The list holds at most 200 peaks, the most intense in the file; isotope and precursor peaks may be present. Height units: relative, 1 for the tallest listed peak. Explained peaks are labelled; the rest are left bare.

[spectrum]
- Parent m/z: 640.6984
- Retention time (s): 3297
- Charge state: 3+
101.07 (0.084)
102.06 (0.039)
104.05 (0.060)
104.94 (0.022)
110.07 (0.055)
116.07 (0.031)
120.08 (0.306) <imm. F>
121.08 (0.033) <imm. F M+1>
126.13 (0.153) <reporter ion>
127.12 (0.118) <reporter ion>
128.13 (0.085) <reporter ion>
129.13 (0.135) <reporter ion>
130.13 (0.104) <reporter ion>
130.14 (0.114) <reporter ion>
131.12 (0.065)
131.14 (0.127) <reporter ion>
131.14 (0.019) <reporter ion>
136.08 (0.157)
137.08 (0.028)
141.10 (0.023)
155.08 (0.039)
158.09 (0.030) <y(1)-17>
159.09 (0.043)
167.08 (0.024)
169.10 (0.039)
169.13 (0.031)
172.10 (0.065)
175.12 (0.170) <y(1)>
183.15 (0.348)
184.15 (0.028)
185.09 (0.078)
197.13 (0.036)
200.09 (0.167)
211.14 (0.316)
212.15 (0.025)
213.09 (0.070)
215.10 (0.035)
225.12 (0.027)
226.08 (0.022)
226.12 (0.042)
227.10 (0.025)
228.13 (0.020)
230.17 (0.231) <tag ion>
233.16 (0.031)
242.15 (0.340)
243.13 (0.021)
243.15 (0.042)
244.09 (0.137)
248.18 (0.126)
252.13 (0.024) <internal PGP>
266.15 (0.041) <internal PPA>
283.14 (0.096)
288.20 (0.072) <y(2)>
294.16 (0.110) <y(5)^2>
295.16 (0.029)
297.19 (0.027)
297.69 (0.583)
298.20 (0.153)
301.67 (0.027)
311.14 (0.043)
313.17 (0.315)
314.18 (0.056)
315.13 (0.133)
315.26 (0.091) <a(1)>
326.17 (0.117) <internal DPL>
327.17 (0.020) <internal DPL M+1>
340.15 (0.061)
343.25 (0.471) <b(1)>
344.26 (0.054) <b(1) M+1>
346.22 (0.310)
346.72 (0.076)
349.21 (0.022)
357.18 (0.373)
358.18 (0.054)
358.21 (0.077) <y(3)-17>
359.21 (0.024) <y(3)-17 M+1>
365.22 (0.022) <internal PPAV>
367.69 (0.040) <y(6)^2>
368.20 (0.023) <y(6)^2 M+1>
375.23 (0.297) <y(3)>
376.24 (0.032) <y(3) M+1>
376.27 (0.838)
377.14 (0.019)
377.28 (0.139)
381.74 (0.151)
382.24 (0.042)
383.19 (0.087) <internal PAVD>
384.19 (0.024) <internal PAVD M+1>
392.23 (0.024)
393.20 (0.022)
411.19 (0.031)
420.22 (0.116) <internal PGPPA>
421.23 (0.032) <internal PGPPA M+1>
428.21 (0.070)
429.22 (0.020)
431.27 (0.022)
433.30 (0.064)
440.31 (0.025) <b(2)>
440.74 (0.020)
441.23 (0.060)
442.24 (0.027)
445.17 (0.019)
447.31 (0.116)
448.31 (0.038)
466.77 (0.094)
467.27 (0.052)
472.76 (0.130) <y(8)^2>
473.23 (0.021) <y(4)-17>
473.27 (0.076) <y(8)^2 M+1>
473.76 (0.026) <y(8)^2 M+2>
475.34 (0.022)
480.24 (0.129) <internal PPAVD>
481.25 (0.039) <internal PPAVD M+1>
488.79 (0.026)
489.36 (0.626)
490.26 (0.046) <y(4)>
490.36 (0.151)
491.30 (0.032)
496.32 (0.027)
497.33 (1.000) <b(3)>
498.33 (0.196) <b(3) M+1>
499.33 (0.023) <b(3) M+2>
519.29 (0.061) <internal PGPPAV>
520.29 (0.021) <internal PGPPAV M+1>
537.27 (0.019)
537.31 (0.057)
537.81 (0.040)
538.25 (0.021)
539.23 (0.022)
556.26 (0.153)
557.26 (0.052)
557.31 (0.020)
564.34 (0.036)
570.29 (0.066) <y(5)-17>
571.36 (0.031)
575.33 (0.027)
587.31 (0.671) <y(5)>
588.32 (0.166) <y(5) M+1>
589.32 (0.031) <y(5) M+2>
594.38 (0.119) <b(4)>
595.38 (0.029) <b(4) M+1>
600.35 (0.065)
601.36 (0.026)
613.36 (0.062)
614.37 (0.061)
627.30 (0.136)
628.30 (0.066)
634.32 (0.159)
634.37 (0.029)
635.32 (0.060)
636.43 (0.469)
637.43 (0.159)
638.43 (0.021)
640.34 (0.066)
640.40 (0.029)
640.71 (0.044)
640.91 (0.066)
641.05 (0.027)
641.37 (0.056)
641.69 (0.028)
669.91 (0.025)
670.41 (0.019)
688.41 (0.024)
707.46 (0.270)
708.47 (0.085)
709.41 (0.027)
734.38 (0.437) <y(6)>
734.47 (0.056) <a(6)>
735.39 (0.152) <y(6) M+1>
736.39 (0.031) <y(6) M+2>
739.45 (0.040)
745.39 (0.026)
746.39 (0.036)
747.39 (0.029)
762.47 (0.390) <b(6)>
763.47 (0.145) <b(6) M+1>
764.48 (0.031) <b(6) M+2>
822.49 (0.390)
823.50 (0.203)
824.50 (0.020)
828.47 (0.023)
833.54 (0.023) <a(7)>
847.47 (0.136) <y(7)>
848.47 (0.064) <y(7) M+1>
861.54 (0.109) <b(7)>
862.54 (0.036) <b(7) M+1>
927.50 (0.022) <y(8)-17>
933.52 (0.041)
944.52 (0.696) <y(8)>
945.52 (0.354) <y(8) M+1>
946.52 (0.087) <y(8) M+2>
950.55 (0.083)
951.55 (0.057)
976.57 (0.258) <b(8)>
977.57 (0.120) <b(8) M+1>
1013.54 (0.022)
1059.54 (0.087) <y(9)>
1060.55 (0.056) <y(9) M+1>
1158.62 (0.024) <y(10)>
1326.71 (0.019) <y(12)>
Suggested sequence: [+229.1629]-LPGPPAVDPLFPDSLR 99%
Mass error: +0.7 ppm
Share of listed intensity explained: 46%
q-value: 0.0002
Precursor neutral mass: 1919.073 Da
Order not shown by the fragments: P5-A6

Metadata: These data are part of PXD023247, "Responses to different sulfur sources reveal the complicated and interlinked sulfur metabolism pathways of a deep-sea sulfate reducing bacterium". This sample is of Oceanidesulfovibrio marinus origin. Recorded for this sample: run type: fraction series; strain: CS1; material: cells. Cleaved with trypsin. Peptides were fragmented with HCD and the spectra were recorded on Q Exactive Plus.